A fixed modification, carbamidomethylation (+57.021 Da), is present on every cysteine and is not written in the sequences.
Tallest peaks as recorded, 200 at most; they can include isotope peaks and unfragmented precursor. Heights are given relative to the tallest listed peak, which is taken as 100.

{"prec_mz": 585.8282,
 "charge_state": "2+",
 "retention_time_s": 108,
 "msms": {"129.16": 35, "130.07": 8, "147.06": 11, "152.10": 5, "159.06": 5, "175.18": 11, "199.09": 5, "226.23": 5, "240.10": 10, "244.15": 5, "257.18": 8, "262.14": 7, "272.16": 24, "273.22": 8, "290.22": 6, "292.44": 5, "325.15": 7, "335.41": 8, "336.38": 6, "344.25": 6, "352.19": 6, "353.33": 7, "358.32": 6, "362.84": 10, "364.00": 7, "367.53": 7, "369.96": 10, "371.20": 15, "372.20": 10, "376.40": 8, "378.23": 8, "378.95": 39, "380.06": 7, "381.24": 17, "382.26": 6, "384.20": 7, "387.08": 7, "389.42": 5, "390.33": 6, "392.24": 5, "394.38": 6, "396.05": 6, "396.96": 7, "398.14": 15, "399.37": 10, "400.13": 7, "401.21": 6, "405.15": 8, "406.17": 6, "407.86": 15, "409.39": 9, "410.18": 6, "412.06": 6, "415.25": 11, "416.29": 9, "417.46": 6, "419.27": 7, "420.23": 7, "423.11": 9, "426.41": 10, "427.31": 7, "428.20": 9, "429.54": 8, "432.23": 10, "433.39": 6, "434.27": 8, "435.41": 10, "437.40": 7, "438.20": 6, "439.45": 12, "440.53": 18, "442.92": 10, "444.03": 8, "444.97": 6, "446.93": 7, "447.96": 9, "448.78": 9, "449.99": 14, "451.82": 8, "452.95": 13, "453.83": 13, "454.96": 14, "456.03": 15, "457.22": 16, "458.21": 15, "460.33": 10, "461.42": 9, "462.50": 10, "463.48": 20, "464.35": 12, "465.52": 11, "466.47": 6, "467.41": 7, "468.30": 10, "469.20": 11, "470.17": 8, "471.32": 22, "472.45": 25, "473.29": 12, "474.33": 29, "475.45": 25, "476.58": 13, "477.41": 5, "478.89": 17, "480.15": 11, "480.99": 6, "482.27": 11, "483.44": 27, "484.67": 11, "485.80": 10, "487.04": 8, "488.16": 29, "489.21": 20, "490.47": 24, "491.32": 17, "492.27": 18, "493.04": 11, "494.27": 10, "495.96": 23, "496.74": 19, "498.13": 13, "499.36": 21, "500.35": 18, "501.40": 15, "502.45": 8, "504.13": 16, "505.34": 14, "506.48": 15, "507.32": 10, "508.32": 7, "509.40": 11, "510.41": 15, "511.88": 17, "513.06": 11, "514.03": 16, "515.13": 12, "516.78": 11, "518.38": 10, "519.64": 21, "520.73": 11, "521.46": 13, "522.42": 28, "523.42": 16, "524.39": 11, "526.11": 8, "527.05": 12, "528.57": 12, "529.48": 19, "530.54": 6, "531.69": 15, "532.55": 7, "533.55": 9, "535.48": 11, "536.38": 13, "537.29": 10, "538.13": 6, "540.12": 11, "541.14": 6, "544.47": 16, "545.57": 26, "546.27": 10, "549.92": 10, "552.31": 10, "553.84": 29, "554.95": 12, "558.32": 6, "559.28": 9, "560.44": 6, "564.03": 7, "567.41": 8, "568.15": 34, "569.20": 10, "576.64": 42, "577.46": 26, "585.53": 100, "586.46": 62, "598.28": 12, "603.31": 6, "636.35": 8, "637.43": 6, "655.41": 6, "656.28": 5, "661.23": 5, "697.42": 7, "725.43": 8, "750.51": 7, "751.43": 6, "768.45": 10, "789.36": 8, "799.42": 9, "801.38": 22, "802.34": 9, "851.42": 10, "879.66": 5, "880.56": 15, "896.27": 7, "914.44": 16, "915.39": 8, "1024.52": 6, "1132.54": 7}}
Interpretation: KKLPDDQAQK
ID confidence: 0.60
Alternative assignments: VDGTKPVAEVR (prob. 0.20)
Another sequence also explains some of the peaks.
Neutral mass: 1169.642 Da
Interpreted peaks (top candidate):
- y1, 147.06
- b2-NH3, 240.10
- b2, 257.18
- b3-H2O, 352.19
- b3-NH3, 353.33
- b4, 467.41
- y4, 474.33
- precursor-H2O(2+), 576.64
- b6, 697.42
- y7, 801.38
- y7 13C, 802.34
- y8, 914.44
- y8 13C, 915.39
- b9, 1024.52

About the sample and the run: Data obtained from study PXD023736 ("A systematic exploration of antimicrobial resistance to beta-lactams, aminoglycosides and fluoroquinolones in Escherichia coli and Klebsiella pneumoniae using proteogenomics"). Derived from Escherichia coli. The sample: material: cell pellet; medium: Mueller-Hinton II broth; time: overnight culture. Digestion: trypsin. Note that the data were acquired on Orbitrap Fusion Lumos with HCD fragmentation. Fragment tolerance: 0.5 m/z.